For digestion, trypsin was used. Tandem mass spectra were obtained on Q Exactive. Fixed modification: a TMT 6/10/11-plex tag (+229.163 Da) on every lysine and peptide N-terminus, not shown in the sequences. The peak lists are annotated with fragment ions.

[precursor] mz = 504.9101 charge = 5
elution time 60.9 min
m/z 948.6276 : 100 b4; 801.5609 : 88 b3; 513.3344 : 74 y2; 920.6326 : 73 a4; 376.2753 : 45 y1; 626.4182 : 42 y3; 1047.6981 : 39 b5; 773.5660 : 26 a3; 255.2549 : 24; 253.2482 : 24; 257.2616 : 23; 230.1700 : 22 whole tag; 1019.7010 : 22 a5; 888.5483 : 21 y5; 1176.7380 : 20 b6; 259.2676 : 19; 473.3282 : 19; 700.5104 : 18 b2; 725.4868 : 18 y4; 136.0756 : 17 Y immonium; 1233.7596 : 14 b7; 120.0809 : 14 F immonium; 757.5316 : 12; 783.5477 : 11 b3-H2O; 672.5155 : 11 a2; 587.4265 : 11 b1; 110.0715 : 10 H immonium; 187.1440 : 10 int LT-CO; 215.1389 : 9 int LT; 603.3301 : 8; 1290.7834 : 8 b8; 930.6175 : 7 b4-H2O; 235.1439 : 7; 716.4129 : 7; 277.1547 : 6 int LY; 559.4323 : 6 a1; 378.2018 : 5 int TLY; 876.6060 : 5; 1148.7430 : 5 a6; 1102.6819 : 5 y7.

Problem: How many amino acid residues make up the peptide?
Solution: The peptide has 16 residues.

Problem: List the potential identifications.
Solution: KLTFVEGGQTLYVLHK
Estimated probability: 99%

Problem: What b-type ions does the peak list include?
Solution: b1, b2, b3, b4, b5, b6, b7 and b8.

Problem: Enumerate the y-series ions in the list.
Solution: y1, y2, y3, y4, y5 and y7.